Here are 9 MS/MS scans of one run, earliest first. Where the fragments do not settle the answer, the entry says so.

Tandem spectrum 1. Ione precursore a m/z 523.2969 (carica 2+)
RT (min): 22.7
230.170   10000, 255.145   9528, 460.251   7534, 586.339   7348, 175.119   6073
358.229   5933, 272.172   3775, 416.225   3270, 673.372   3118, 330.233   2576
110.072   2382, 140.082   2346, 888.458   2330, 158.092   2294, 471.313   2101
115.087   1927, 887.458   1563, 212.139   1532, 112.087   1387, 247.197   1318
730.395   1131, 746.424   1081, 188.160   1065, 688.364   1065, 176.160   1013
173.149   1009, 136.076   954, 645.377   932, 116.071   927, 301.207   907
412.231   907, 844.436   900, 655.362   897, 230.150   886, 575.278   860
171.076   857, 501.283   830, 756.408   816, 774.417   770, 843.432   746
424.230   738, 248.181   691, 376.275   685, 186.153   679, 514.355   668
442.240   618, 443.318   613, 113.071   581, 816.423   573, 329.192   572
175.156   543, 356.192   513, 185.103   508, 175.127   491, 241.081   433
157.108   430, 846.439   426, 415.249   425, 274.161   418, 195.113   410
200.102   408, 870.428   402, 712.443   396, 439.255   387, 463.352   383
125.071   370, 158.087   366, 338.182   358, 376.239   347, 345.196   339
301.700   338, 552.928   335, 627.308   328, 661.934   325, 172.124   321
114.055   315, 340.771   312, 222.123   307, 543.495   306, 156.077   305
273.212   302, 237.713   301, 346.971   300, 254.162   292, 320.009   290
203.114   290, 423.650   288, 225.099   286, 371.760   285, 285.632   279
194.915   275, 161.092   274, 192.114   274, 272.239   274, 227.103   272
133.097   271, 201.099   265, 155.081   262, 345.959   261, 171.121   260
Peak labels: intact tag at 230.170, y_2-NH3 at 255.145, y_4 at 460.251, b_3 at 586.339, y_1 at 175.119, b_1 at 358.229, y_2 at 272.172, b_4 at 673.372, a_1 at 330.233, y_1-NH3 at 158.092, b_2 at 471.313, immonium R-NH3 at 112.087, a_5 at 746.424, y_6 at 688.364, a_4 at 645.377, b_4-H2O at 655.362, y_5 at 575.278, b_5-H2O at 756.408, b_5 at 774.417, y_4-H2O at 442.240, a_2 at 443.318, y_3-NH3 at 356.192, y_1-H2O at 157.108, y_2-H2O at 254.162
Candidates, best first:
* [TMT6plex]-QLDSTPR, 0.99
Modified residues: a TMT 6/10/11-plex tag on the N-terminus; Calculated mass: 1044.5767 Da; Share of listed intensity explained: 59%; Specificity: one end was not made by the enzyme

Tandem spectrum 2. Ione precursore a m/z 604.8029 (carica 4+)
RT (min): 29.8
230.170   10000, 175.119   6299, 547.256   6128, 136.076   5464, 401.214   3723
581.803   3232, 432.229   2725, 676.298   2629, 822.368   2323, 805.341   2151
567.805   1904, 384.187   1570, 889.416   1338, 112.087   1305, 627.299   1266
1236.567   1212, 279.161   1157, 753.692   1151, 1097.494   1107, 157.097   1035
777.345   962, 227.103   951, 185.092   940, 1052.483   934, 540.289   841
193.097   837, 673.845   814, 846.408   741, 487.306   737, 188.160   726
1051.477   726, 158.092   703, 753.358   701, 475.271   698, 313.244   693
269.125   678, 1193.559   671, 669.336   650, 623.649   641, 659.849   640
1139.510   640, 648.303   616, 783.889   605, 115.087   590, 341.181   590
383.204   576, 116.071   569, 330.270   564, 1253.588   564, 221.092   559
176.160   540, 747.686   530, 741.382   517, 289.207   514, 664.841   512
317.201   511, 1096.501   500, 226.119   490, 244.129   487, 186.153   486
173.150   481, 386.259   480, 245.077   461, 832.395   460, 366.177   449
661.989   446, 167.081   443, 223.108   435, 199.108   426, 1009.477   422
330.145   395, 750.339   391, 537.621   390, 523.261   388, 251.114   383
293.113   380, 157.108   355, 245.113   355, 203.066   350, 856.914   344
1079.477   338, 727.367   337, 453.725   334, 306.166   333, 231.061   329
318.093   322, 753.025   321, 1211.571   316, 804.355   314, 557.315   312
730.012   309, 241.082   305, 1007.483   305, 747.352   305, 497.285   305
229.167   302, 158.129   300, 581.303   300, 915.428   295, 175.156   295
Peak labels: intact tag at 230.170, y_1 at 175.119, b_3 at 547.256, immonium Y at 136.076, y_3 at 401.214, b_6^2 at 581.803, b_2 at 432.229, b_4 at 676.298, b_5 at 805.341, y_3-NH3 at 384.187, y_7-NH3 at 889.416, immonium R-NH3 at 112.087, y_10^2 at 627.299, y_10-NH3 at 1236.567, y_4^2 at 279.161, int PS-CO at 157.097, a_5 at 777.345, int PE at 227.103, int PS at 185.092, y_8-NH3 at 1052.483, y_4-NH3 at 540.289, int YG-CO at 193.097, b_8^2 at 673.845, int EK[TMT6plex] at 487.306, y_1-NH3 at 158.092, y_5-NH3 at 669.336, y_13^3 at 623.649, y_9-NH3 at 1139.510, a_4 at 648.303, b_10^2 at 783.889, y_3-H2O at 383.204, y_10 at 1253.588, int YG at 221.092, a_1 at 289.207, b_8-H2O^2 at 664.841, b_1 at 317.201, int DE at 245.077, y_6-NH3 at 832.395, y_14^3 at 661.989, int PS-H2O at 167.081, int PE-CO at 199.108, y_11^3 at 537.621, int YE at 293.113, y_1-H2O at 157.108, int DD-CO at 203.066, b_11-NH3^2 at 856.914, y_7^2 at 453.725, int DD at 231.061, y_4 at 557.315
Candidates, best first:
* [TMT6plex]-SDDEEK[TMT6plex]PSYGYERPER via the M+1 peak, 0.99
Modified residues: a TMT 6/10/11-plex tag on the N-terminus and a TMT 6/10/11-plex tag on K6; Calculated mass: 2414.1756 Da; Share of listed intensity explained: 71%

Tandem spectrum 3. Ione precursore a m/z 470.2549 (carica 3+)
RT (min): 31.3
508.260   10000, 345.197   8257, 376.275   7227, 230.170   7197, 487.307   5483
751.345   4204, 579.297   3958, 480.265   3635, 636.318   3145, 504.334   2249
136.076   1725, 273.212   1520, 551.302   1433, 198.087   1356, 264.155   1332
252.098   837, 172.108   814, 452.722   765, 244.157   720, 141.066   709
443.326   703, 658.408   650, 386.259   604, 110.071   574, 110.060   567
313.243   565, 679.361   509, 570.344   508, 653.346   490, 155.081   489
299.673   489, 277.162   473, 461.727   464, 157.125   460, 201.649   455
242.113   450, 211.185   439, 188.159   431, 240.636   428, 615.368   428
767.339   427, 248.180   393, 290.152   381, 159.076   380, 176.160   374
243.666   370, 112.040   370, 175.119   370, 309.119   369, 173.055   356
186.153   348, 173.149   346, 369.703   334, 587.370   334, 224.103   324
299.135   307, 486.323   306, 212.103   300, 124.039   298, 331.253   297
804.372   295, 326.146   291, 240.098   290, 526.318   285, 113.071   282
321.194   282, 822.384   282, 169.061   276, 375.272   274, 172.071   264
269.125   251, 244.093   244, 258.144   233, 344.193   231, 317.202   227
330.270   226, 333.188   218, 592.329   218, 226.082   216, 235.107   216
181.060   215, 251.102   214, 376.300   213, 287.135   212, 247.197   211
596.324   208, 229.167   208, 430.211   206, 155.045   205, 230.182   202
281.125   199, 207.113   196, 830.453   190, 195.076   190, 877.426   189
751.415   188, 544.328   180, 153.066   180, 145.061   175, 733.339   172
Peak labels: b_2 at 508.260, b_1 at 345.197, y_1 at 376.275, intact tag at 230.170, y_2-NH3 at 487.307, b_5 at 751.345, b_3 at 579.297, a_2 at 480.265, b_4 at 636.318, y_2 at 504.334, immonium Y at 136.076, a_3 at 551.302, y_2-NH3^2 at 244.157, y_4 at 658.408, y_3-NH3 at 570.344, int AT[Dehydrated] at 155.081, int GD at 173.055, y_3 at 587.370, y_2-H2O at 486.323, int T[Dehydrated]Q at 212.103, b_6-H2O at 804.372, y_4-NH3^2 at 321.194, b_6 at 822.384, int AGD at 244.093, a_1 at 317.202, int YA at 235.107, int YA-CO at 207.113, y_6 at 830.453, int GD-CO at 145.061, b_5-H2O at 733.339
Candidates, best first:
* [TMT6plex]-DYAGDAT[Dehydrated]QK[TMT6plex], 0.90
Modified residues: a TMT 6/10/11-plex tag on the N-terminus, dehydration on T7 and a TMT 6/10/11-plex tag on K9; Calculated mass: 1407.7400 Da; Share of listed intensity explained: 69%

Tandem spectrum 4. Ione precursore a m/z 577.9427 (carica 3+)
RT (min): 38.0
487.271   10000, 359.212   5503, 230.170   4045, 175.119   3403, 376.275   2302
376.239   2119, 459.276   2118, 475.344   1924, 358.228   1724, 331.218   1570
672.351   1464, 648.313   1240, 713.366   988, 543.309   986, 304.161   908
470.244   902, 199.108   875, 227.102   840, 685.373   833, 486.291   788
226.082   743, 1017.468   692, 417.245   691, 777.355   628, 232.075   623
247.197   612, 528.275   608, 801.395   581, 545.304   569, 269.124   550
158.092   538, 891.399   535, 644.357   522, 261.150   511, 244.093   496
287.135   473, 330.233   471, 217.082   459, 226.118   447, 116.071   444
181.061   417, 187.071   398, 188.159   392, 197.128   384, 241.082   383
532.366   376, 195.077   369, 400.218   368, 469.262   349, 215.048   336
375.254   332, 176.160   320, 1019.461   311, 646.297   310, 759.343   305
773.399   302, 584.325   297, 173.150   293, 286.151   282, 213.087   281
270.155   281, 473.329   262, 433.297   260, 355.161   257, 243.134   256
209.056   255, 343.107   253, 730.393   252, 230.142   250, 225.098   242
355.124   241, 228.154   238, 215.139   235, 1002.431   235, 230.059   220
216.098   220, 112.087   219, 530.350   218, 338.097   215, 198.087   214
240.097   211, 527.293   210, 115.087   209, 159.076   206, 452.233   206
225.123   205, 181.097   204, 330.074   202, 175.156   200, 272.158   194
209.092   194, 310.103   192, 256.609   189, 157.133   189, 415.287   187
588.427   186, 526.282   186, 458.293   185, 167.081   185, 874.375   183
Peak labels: b_2 at 487.271, b_1 at 359.212, intact tag at 230.170, y_1 at 175.119, a_2 at 459.276, a_1 at 331.218, y_5 at 648.313, b_4 at 713.366, y_2 at 304.161, b_2-NH3 at 470.244, int PE-CO at 199.108, int PE at 227.102, a_4 at 685.373, int NE-H2O at 226.082, y_3 at 417.245, y_6 at 777.355, int CQ at 232.075, y_4-NH3 at 528.275, y_4 at 545.304, y_1-NH3 at 158.092, y_7 at 891.399, int NE at 244.093, y_2-NH3 at 287.135, int QP at 226.118, y_3-NH3 at 400.218, b_2-H2O at 469.262, y_8 at 1019.461, y_6-H2O at 759.343, b_3 at 584.325, y_2-H2O at 286.151, int QPE at 355.161, int LE at 243.134, int LE-CO at 215.139, y_8-NH3 at 1002.431, int NE-CO at 216.098, immonium R-NH3 at 112.087, y_4-H2O at 527.293, int LE-H2O at 225.123, int PE-H2O at 209.092, y_7-NH3 at 874.375
Candidates, best first:
* [+229.1629]-EQPEQNECQLER, 0.90

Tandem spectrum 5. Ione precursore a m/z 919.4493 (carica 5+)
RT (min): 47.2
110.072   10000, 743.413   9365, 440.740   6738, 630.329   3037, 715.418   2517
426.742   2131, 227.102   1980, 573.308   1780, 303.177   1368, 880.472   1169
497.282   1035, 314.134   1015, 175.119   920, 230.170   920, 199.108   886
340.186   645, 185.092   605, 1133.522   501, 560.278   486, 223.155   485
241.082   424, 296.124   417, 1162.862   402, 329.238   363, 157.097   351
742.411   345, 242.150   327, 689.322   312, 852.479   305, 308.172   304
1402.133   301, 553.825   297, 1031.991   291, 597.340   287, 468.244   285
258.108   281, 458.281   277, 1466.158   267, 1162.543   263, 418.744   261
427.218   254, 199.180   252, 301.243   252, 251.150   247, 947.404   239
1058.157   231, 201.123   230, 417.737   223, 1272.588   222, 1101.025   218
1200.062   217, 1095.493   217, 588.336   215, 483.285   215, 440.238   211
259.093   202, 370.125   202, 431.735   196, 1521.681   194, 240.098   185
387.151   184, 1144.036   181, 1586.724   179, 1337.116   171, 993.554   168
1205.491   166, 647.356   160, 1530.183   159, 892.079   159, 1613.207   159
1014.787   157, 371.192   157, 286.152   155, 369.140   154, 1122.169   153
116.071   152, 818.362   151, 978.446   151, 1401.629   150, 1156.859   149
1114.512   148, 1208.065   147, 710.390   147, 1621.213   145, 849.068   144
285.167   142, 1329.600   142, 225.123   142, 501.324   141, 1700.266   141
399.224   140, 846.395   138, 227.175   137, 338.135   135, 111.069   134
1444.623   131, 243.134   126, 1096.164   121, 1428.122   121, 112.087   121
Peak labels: immonium H at 110.072, b_5 at 743.413, b_6^2 at 440.740, b_4 at 630.329, a_5 at 715.418, int PE at 227.102, b_3 at 573.308, y_2 at 303.177, b_6 at 880.472, b_7^2 at 497.282, int SPE at 314.134, y_1 at 175.119, intact tag at 230.170, int PE-CO at 199.108, int PEL at 340.186, int SP at 185.092, y_25^3 at 1133.522, y_4 at 560.278, int LH-CO at 223.155, int EE-H2O at 241.082, int SPE-H2O at 296.124, b_1 at 329.238, int SP-CO at 157.097, int LQ at 242.150, y_5 at 689.322, a_6 at 852.479, int GLH at 308.172, y_20^2 iso1 at 1402.133, b_8^2 at 553.825, y_14^2 at 1031.991, b_9^2 at 597.340, int PELQ at 468.244, int QE at 258.108, b_2 at 458.281, y_21^2 at 1466.158, int ISPE at 427.218, int II-CO at 199.180, a_1 at 301.243, int LH at 251.150, y_7 at 947.404, y_23^3 at 1058.157, int IS at 201.123, y_18^2 at 1272.588, b_9-H2O^2 at 588.336, int EE at 259.093, b_6-H2O^2 at 431.735, y_22-NH3^2 at 1521.681, int QE-H2O at 240.098, int QEE at 387.151, y_16^2 at 1144.036, y_23^2 at 1586.724, y_19^2 at 1337.116, b_7 at 993.554, y_9 at 1205.491, y_22^2 at 1530.183, int ELQ at 371.192, y_2-NH3 at 286.152, int QEE-H2O at 369.140, y_6 at 818.362, y_20^2 at 1401.629, y_17^2 at 1208.065, b_11^2 at 710.390, y_2-H2O at 285.167, int EL-H2O at 225.123, y_11^2 at 846.395, int II at 227.175, int EL at 243.134, immonium R-NH3 at 112.087
Candidates, best first:
* [TMT6plex]-VEDGLHIISPELQEEEEQSHSQRK[TMT6plex]EEEEEEQEQR via the M+2 peak, 0.99
Modified residues: a TMT 6/10/11-plex tag on the N-terminus and a TMT 6/10/11-plex tag on K24; Calculated mass: 4590.2000 Da; Share of listed intensity explained: 88%

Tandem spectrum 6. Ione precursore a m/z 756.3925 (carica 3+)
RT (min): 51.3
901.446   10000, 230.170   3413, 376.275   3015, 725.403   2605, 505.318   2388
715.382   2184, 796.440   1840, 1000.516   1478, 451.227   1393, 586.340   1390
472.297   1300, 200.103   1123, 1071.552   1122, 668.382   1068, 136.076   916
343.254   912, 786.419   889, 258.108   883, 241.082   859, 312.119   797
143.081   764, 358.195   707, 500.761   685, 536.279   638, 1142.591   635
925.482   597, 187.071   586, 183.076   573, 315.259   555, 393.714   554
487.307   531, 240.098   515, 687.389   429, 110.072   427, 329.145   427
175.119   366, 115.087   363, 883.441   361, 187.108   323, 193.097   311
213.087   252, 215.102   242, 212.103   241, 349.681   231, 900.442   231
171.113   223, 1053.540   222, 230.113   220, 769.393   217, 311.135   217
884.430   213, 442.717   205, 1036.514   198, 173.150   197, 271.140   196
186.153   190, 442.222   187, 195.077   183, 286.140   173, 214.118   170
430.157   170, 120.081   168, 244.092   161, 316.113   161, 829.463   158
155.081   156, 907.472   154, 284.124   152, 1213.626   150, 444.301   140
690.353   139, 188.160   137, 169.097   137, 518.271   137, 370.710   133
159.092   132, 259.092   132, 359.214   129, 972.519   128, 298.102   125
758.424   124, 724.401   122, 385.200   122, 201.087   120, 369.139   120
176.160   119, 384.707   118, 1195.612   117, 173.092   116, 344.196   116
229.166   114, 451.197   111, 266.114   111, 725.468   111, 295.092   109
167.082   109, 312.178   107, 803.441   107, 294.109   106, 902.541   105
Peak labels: b_6 at 901.446, intact tag at 230.170, y_1 at 376.275, y_4 at 725.403, y_2 at 505.318, b_4 at 715.382, y_5 at 796.440, b_7 at 1000.516, b_3 at 586.340, b_2 at 472.297, int AQ at 200.103, b_8 at 1071.552, y_3 at 668.382, immonium Y at 136.076, b_1 at 343.254, b_5 at 786.419, int QE at 258.108, int AA at 143.081, b_9 at 1142.591, y_6 at 925.482, int AD at 187.071, int EA-H2O at 183.076, a_1 at 315.259, y_2-H2O at 487.307, int QE-H2O at 240.098, a_4 at 687.389, int AQE at 329.145, int AA-CO at 115.087, b_6-H2O at 883.441, int DV-CO at 187.108, int DV at 215.102, int VA at 171.113, y_7 at 1053.540, int QE-CO at 230.113, b_5-NH3 at 769.393, int AQE-H2O at 311.135, y_7-NH3 at 1036.514, int AAQ at 271.140, int ADV at 286.140, int AAA at 214.118, int NEAD at 430.157, int EN at 244.092, int EAD at 316.113, y_6-H2O at 907.472, b_10 at 1213.626, a_2 at 444.301, y_7-H2O^2 at 518.271, a_7 at 972.519, int EAD-H2O at 298.102, a_5 at 758.424, int EA at 201.087, y_9 at 1195.612, int EA-CO at 173.092
Candidates, best first:
* [TMT6plex]-IENEADVAAAQEAGYEK[TMT6plex] via the M+1 peak, 0.99
Modified residues: a TMT 6/10/11-plex tag on the N-terminus and a TMT 6/10/11-plex tag on K17; Calculated mass: 2265.1531 Da; Share of listed intensity explained: 79%

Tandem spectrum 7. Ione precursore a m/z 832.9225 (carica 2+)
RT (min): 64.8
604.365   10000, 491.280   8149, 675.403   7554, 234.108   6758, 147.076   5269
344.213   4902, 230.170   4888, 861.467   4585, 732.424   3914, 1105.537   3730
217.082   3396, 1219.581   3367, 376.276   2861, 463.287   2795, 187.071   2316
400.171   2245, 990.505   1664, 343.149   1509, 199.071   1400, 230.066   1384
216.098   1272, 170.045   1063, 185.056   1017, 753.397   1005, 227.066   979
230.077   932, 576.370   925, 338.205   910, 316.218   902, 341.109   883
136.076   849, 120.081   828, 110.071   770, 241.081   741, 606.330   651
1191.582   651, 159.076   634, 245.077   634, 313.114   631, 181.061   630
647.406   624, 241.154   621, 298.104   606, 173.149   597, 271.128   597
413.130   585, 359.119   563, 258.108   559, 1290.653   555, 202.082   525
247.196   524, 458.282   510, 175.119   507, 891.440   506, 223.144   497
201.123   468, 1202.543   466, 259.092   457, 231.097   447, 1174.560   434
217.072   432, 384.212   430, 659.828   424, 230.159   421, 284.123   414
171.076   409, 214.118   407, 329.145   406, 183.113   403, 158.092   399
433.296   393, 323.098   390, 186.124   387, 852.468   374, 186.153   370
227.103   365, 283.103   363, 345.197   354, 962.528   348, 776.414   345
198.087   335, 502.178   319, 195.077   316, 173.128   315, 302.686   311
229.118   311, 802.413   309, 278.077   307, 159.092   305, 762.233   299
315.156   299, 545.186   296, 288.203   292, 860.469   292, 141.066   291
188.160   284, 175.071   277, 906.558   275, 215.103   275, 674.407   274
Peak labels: b_3 at 604.365, b_2 at 491.280, b_4 at 675.403, y_2 at 234.108, y_1 at 147.076, b_1 at 344.213, intact tag at 230.170, b_6 at 861.467, b_5 at 732.424, b_8 at 1105.537, y_2-NH3 at 217.082, b_9 at 1219.581, a_2 at 463.287, int GE at 187.071, b_7 at 990.505, y_2-H2O at 216.098, int ED-H2O at 227.066, int DN at 230.077, a_3 at 576.370, a_1 at 316.218, int EDN-H2O at 341.109, immonium F at 120.081, int EE-H2O at 241.081, a_9 at 1191.582, int GE-CO at 159.076, int ED at 245.077, a_4 at 647.406, int EDN at 359.119, int AGE at 258.108, int DN-CO at 202.082, int IS at 201.123, b_9-NH3 at 1202.543, int EE at 259.092, int EE-CO at 231.097, y_11 at 1174.560, int NV at 214.118, int DNV at 329.145, int IS-H2O at 183.113, int NV-CO at 186.124, int IS-CO at 173.128
Candidates, best first:
* [TMT6plex]-NFLAGEEDNVISQ, 0.99
Modified residues: a TMT 6/10/11-plex tag on the N-terminus; Calculated mass: 1663.8256 Da; Share of listed intensity explained: 72%; Specificity: one end was not made by the enzyme

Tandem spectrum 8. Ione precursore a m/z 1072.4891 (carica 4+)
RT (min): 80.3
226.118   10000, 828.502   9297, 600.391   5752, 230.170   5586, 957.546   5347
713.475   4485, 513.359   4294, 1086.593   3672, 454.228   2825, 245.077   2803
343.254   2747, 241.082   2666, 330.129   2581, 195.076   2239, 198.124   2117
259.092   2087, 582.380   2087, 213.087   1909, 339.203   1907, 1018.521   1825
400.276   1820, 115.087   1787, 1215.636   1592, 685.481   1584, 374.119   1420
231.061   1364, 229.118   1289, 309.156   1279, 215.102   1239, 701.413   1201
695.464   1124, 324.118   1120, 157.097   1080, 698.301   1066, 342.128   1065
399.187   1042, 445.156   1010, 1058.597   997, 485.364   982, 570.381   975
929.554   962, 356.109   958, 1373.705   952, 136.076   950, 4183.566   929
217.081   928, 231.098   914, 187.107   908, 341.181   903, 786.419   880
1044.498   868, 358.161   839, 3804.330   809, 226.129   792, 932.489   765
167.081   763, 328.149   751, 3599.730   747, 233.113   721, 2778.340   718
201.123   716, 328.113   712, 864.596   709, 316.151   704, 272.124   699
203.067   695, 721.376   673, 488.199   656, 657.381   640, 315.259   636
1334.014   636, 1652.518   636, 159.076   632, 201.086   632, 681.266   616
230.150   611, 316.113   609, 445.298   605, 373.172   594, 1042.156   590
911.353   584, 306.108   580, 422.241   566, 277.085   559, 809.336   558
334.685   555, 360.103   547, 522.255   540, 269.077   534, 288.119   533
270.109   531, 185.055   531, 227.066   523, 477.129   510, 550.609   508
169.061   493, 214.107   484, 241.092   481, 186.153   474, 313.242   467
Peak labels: b_6 at 828.502, b_4 at 600.391, intact tag at 230.170, b_7 at 957.546, b_5 at 713.475, b_3 at 513.359, b_8 at 1086.593, int PQLD at 454.228, b_1 at 343.254, int VDD at 330.129, b_4-H2O at 582.380, int PQL at 339.203, y_7-CH4SO at 1018.521, b_2 at 400.276, b_9 at 1215.636, a_5 at 685.481, int DEE at 374.119, y_2-H2O at 215.102, b_5-H2O at 695.464, int PQLDED at 698.301, int DDVD at 445.156, a_8 at 1058.597, a_3 at 485.364, a_7 at 929.554, int DEE-H2O at 356.109, b_11 at 1373.705, int IDE at 358.161, y_2 at 233.113, int SID at 316.151, int GVD at 272.124, int ESK[TMT6plex]M[Oxidation] at 721.376, a_1 at 315.259, int DEA at 316.113, int TGVD at 373.172, int DED at 360.103, int ETG at 288.119, int ETG-H2O at 270.109
Candidates, best first:
* [TMT6plex]-LGLSIDEEETGVDDVDMPQLDEDEAEESK[TMT6plex]M[Oxidation]EEVD via the M+2 peak, 0.45
* [TMT6plex]-LGLSIDEEETGVDDVDM[Oxidation]PQLDEDEAEESK[TMT6plex]MEEVD via the M+2 peak, 0.35
* [TMT6plex]-LGLSIDEEETGVDDVDMP[Oxidation]QLDEDEAEESK[TMT6plex]MEEVD via the M+2 peak, 0.05
Too few site-determining ions to place the modification firmly.

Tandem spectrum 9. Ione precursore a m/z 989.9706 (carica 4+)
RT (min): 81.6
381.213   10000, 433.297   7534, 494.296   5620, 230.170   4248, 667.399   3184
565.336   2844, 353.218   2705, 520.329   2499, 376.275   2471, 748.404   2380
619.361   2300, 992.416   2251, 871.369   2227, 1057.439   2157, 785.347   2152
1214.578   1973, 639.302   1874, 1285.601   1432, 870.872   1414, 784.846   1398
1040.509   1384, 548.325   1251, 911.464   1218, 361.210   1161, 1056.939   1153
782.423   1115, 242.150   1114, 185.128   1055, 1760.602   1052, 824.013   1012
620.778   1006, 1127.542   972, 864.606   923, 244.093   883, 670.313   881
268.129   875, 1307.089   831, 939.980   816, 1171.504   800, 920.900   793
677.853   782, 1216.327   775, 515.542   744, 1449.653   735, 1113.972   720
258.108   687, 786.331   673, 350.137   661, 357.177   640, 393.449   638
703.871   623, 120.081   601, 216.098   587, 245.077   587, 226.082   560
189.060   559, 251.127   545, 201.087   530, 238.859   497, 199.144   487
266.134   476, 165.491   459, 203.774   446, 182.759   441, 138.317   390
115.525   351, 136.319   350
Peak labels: y_2 at 433.297, intact tag at 230.170, y_1 at 376.275, y_5 at 748.404, y_4 at 619.361, b_18^2 at 992.416, b_15^2 iso1 at 871.369, b_19^2 iso1 at 1057.439, b_13^2 iso1 at 785.347, b_3 at 639.302, b_15^2 at 870.872, b_13^2 at 784.846, y_3 at 548.325, b_1 at 361.210, b_19^2 at 1056.939, b_9^2 at 620.778, int AGD at 244.093, b_10^2 at 670.313, int ELN at 357.177, int SAG at 216.098
Candidates, best first:
* [TMT6plex]-MYDSAGDRDVGGDGDGADELNEEVVGILQEADGK[TMT6plex] via the M+2 peak, 0.80
* [TMT6plex]-MYDSAGDRDVGGDGDGADELN[Deamidated]EEVVGILQEADGK[TMT6plex] via the M+1 peak, 0.05
A deamidated peptide is hard to tell from a heavier isotope of the unmodified one.

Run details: Sample origin: Lathyrus oleraceus subsp. oleraceus. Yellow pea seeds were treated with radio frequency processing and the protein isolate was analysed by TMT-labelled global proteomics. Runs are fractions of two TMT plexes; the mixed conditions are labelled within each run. Experimental condition: material: seed protein isolate. Protease for the digest: trypsin. The instrument was Q Exactive, and the fragmentation method was HCD.